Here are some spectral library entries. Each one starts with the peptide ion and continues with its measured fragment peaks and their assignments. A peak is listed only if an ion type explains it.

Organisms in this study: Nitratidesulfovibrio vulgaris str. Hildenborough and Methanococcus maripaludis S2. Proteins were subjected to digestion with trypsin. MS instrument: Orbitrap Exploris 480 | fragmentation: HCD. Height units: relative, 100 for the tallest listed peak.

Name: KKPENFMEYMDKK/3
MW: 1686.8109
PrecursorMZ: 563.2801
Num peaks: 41
101.107 7 a1
102.055 7 E immonium
104.053 29 M immonium
120.081 45 F immonium
129.103 100 b2^2
130.087 9 y1-17
136.076 19 Y immonium
147.113 18 y1
199.108 10 internal PE-28
227.102 15 internal PE
240.170 6 b2-17
244.130 16 internal DK
257.198 17 b2
275.208 43 y2
341.146 18 internal PEN
342.673 5 y5^2
364.195 6 b6-17^2
372.706 11 b6^2
390.236 17 y3
398.188 8 y6-18^2
410.137 7 internal YMD
472.717 6 y7^2
488.215 11 internal PENF
502.749 6 b8^2
521.276 25 y4
580.315 6 b5-17
597.338 10 b5
684.340 45 y5
707.309 6 b11^2
707.811 7 y11-17^2
716.318 41 y11^2
727.378 8 b6-17
744.406 23 b6
780.367 10 y12^2
795.372 16 y6-18
813.383 60 y6
875.450 6 b7
944.425 28 y7
1004.489 8 b8
1091.495 7 y8
1205.533 10 y9
Estimated probability: 99%

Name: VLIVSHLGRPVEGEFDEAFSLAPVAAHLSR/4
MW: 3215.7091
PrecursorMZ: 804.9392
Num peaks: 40
102.055 3 E immonium
110.072 2 H immonium
120.081 30 F immonium
169.134 6 internal PV-28
173.129 3 internal SL-28
175.120 2 y1
185.166 7 a2
197.129 4 internal PV
201.124 3 internal SL
213.160 10 b2
256.651 2 y4^2
268.167 3 internal APV
326.245 5 b3
327.689 3 y6^2
375.237 3 y3
409.220 2 internal AHLS
425.750 40 y8^2
461.269 11 y9^2
512.294 5 y4
583.334 8 y5
626.666 2 b17^3
654.371 15 y6
728.377 4 b20^3
743.924 4 b14^2
753.440 7 y7
762.492 4 b7
817.464 3 b15^2
850.493 100 y8
874.973 15 b16^2
921.531 20 y9
939.496 33 b17^2
966.010 3 b18-18^2
975.014 49 b18^2
1048.556 11 b19^2
1083.066 30 b20-18^2
1092.072 18 b20^2
1121.651 6 y11
1139.608 5 b21-18^2
1148.608 3 b21^2
1184.125 6 b22^2
Estimated probability: 99%

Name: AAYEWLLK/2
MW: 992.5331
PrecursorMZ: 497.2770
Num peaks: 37
115.087 90 a2
129.103 9 y1-18
130.087 10 y1-17
136.076 87 Y immonium
143.082 45 b2
147.113 22 y1
159.092 13 W immonium
207.113 12 internal AY-28
235.107 4 internal AY
242.187 3 y2-18
260.198 26 y2
265.119 17 internal YE-28
272.175 5 internal WL-28
288.136 2 b3-18
293.114 18 internal YE
298.121 2 internal EW-18
300.172 10 internal WL
306.145 5 b3
316.130 7 internal EW
364.152 4 internal AYE
373.282 20 y3
411.204 5 internal EWL-18
413.255 3 internal WLL
426.239 10 y6^2
429.214 13 internal EWL
435.188 1 b4
479.194 37 internal YEW
550.227 4 internal AYEW
559.362 56 y4
592.279 19 internal YEWL
621.266 2 b5
670.396 10 y5-18
688.405 61 y5
734.357 1 b6
833.466 2 y6-18
851.469 100 y6
922.507 30 y7
Estimated probability: 99%

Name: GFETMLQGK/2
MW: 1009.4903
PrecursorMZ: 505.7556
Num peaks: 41
101.071 2 Q immonium
102.055 8 E immonium
104.053 3 M immonium
120.081 41 F immonium
129.103 6 y1-18
130.087 2 y1-17
147.113 3 y1
177.103 100 a2
186.124 3 y2-18
187.109 1 y2-17
204.135 16 y2
205.098 29 b2
213.087 4 internal ET-18
231.099 2 internal ET
233.097 4 internal TM
242.151 4 internal LQ
249.124 2 internal FE-28
277.120 3 internal FE
314.183 8 y3-18
315.167 12 y3-17
332.194 17 y3
334.141 3 b3
344.129 6 internal ETM-18
346.182 2 internal TML
362.139 5 internal ETM
373.190 2 internal MLQ
417.178 2 b4-18
428.252 2 y4-17
435.189 2 b4
445.279 24 y4
468.238 2 y8-18^2
474.236 2 internal TMLQ
475.228 3 internal ETML
496.748 2 precursor-18^2
548.223 1 b5-18
559.292 1 y5-17
576.319 17 y5
659.354 2 y6-18
677.368 42 y6
788.400 16 y7-18
806.411 37 y7
Estimated probability: 99%

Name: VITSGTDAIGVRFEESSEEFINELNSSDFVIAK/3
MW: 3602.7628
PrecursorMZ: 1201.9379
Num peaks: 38
120.081 14 F immonium
129.103 16 y1-18
147.113 19 y1
185.165 78 a2
213.160 54 b2
215.140 11 internal IT
218.150 47 y2
244.094 16 internal NE
314.207 20 b3
331.235 53 y3
357.178 17 internal INE
383.229 15 b4-18
430.305 15 y4
577.373 28 y5
692.399 13 y6
727.365 17 b8-18
745.379 24 b8
779.433 28 y7
840.454 11 b9-18
858.459 18 b9
866.465 51 y8
980.507 100 y9
1004.475 30 b19^2
1069.016 9 b20-18^2
1078.026 12 b20^2
1093.592 76 y10
1222.630 39 y11
1247.086 10 b23-18^2
1256.104 17 b23^2
1295.626 14 y22^2
1336.679 95 y12
1373.679 28 y24^2
1446.763 10 b14
1449.758 29 y13
1523.243 10 y27^2
1593.775 9 y29-17^2
1645.789 12 y30^2
1696.317 19 y31^2
Estimated probability: 99%

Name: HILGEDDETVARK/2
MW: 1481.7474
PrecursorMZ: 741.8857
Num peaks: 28
110.072 23 H immonium
129.103 4 y1-18
147.113 1 y1
223.156 58 a2
251.151 55 b2
346.225 18 b3-18
364.237 9 b3
374.251 1 y3
421.259 1 b4
550.297 3 b5
560.265 2 y10^2
574.369 3 y5
616.816 3 y11^2
665.328 2 b6
668.828 4 b12^2
673.354 7 y12^2
703.410 9 y6
732.878 10 precursor-18^2
780.357 3 b7
818.439 8 y7
909.390 1 b8
933.465 6 y8
1062.519 4 y9
1119.533 34 y10
1214.607 4 y11-18
1215.593 4 y11-17
1232.617 100 y11
1345.700 12 y12
Estimated probability: 99%